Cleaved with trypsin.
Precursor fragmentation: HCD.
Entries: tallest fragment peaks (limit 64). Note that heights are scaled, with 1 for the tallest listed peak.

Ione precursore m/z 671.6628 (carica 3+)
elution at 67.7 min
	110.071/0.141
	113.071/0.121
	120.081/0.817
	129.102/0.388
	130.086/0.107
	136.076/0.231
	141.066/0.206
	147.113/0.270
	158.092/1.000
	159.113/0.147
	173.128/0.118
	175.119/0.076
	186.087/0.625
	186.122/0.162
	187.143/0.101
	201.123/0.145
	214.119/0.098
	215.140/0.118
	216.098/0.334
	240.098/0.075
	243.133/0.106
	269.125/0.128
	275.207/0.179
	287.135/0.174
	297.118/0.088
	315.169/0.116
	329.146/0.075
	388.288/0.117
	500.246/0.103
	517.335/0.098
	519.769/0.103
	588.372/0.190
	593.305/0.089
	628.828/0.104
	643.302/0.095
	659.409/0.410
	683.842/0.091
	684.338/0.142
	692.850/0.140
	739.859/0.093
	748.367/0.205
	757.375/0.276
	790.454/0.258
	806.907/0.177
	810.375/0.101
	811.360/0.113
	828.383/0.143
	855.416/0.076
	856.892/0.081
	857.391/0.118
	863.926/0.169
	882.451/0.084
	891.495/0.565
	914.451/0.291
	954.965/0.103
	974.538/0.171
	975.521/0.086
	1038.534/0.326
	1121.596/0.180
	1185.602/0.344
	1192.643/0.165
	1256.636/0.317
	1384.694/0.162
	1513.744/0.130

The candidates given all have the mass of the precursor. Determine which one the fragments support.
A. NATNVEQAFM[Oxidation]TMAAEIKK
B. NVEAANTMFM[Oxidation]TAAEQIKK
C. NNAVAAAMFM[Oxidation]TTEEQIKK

A
Matched fragment ions of the b and y series: 25 for A, 4 for B and 3 for C.

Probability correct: 99%
Assignments: 120.081 is imm. F, 129.102 is y1-H2O, 130.086 is y1-NH3, 147.113 is y1, 158.092 is a2, 186.087 is b2, 186.122 is internal NV-CO, 214.119 is internal NV, 215.140 is internal EI-CO, 216.098 is internal TN, 243.133 is internal EI, 269.125 is b3-H2O, 275.207 is y2, 287.135 is b3, 329.146 is internal EQA, 388.288 is y3, 500.246 is b5, 517.335 is y4, 519.769 is y9^2+, 588.372 is y5, 593.305 is y10^2+, 628.828 is y11^2+, 659.409 is y6, 683.842 is y12-H2O^2+, 684.338 is y12-NH3^2+, 692.850 is y12^2+, 748.367 is y13-H2O^2+, 757.375 is y13^2+, 790.454 is y7, 806.907 is y14^2+, 810.375 is b8-H2O, 811.360 is b8-NH3, 828.383 is b8, 855.416 is y15-NH3^2+, 863.926 is y15^2+, 882.451 is y16-CH4SO^2+, 891.495 is y8, 914.451 is y16^2+, 974.538 is y9-CH4SO, 1038.534 is y9, 1121.596 is y10-CH4SO, 1185.602 is y10, 1192.643 is y11-CH4SO, 1256.636 is y11, 1384.694 is y12, 1513.744 is y13